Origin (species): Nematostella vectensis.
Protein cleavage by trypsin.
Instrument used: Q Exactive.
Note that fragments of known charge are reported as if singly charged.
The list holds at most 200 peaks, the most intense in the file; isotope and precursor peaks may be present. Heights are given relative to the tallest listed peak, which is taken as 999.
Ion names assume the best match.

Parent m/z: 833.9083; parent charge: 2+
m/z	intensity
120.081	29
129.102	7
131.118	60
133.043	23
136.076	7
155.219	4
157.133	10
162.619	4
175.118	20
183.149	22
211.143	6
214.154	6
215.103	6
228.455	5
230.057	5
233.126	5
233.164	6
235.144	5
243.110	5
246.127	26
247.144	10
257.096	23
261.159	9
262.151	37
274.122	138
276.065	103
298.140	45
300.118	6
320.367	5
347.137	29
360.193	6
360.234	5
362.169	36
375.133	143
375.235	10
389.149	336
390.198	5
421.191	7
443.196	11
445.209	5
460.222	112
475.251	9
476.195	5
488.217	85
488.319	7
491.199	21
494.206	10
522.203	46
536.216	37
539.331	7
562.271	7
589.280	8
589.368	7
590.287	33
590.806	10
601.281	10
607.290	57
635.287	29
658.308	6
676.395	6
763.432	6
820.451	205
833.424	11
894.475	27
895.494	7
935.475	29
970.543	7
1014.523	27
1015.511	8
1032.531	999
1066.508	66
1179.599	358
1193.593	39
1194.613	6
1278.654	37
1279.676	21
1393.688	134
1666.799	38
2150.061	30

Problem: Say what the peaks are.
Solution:
1032.53: y10
1179.60: y11
389.15: b3
820.45: y8
375.13: int. C(cam)DV
274.12: b2
1393.69: y13
460.22: a4
276.07: int. C(cam)D
488.22: b4
607.29: a5
522.20: int. C(cam)DVF
1666.80: prec
262.15: y2
362.17: int. DVF
120.08: F immonium
935.48: y9
635.29: b5
1014.52: y10-H2O
246.13: a2
133.04: C(cam) immonium
175.12: y1
375.24: y3
247.14: int. VF
1015.51: y10-NH3
488.32: y4
589.37: y5
763.43: y7
215.10: int. DV
676.40: y6

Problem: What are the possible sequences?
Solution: LC(cam)DVFPDGSSTLISR, probability 99%

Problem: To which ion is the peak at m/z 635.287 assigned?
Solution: You are looking at b5 at m/z 635.287, which corresponds to the first 5 residues (LCDVF), charge 1+.